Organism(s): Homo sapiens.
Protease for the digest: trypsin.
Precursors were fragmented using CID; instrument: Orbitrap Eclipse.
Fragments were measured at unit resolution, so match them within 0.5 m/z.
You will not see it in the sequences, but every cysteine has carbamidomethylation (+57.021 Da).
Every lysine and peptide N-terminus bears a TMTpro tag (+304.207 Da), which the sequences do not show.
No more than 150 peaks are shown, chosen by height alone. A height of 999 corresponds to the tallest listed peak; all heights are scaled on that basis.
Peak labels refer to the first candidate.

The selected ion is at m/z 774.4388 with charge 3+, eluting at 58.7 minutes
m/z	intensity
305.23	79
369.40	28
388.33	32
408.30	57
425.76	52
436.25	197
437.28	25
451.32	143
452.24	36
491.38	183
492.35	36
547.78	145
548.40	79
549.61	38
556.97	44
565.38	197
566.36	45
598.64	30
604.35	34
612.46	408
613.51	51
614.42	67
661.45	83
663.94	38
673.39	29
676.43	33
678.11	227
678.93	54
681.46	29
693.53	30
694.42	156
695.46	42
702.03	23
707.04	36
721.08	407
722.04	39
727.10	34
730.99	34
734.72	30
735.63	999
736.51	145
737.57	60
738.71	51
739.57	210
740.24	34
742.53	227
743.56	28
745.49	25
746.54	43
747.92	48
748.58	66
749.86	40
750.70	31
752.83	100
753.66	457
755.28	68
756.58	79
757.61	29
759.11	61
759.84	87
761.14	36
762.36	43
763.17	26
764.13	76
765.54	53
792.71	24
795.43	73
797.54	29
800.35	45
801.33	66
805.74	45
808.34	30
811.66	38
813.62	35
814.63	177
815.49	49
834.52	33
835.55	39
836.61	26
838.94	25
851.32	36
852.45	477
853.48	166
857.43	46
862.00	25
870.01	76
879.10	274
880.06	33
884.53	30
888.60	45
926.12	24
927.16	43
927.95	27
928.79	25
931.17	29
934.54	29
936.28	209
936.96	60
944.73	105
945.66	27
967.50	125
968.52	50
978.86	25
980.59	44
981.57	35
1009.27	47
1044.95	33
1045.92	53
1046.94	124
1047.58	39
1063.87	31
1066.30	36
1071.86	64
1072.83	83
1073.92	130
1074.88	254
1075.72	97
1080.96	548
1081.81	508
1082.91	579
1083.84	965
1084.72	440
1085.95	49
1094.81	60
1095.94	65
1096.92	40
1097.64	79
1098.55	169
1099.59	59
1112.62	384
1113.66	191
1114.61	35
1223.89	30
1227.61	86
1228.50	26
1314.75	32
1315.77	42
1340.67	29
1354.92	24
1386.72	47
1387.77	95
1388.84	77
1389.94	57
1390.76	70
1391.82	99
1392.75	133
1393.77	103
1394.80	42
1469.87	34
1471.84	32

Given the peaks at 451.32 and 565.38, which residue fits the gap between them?
Difference 114.06, in line with asparagine (N) (residue mass 114.04).

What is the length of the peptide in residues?
Its length is 12 residues.

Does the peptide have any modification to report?
No.

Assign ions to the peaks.
y1 +K 451.32
y2 +N 565.38
y3 +E 694.42
y4 +T 795.43
y5 +G 852.45
y6 +D 967.50
y7 +M 1098.55
y8 +E 1227.61
y9 +I 1340.67
y10 +M 1471.84
b3^2 +KLM 491.38
b4 +I 1094.81
b4^2 547.78
b5 +E 1223.89
b5^2 612.46
b6 +M 1354.92
b6^2 678.11
b7 +D 1469.87
b7^2 735.63
b9^2 +GT 814.63
b10^2 +E 879.10
b11^2 +N 936.28
y1+i 452.24
y2+i 566.36
y3+i 695.46
y5+i 853.48
y6+i 968.52
y7+i 1099.59
y8+i 1228.50

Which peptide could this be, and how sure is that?
KLMIEMDGTENK
Posterior probability: 99%
Not ruled out: none in contention